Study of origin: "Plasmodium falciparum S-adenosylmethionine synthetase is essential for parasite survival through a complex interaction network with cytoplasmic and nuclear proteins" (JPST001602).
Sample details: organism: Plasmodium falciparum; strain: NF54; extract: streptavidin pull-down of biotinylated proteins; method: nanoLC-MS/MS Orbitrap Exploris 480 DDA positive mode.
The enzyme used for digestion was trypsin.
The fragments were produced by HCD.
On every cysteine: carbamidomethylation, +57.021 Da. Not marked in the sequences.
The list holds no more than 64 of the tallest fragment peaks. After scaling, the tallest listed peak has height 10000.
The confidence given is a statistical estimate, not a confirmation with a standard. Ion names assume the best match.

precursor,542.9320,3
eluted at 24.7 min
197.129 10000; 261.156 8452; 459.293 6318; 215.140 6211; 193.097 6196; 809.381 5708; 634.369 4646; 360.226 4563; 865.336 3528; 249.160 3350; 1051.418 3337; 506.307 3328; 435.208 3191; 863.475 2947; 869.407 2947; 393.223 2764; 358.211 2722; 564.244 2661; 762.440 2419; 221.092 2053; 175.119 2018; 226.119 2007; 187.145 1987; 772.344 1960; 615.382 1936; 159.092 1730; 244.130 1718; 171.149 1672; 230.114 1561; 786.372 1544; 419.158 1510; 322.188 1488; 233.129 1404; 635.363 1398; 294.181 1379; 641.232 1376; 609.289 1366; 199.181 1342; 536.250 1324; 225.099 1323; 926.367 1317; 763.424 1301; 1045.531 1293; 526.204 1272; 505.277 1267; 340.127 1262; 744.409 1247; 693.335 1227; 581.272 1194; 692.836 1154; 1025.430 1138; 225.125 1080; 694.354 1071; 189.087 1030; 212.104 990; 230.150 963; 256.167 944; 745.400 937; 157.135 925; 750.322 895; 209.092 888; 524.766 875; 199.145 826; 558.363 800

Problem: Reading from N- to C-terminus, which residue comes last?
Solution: Lysine, i.e. K.

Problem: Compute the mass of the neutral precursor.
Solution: The value is 1625.774 Da, the product of (m/z − 1.00728) and 3.

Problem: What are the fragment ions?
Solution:
261.16  y2+ +NK
360.23  y3+ +V
459.29  y4+ +V
230.15  y4++
558.36  y5+ +V
615.38  y6+ +G
1045.53  y9+ +WDE
692.84  y12++ +DSH
244.13  y2-NH3+
225.13  b2-H2O+
564.24  b5-H2O+
750.32  b6-H2O+
865.34  b7-H2O+
1051.42  b9-H2O+
526.20  b9-H2O++
215.14  a2+
256.17  internal GVV
340.13  internal DSH
159.09  immonium W
693.34  y12++ 13C

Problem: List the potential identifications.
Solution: EIDSHWDEGVVVNK
Probability correct: 99%
Probably mixed in: GYTQQLAFR/2 at m/z 542.28, with y1+ 175.12, b2+ 221.09, y2+ 322.19, y3+ 393.22, y4+ 506.31, y5+ 634.37, y7+ 863.48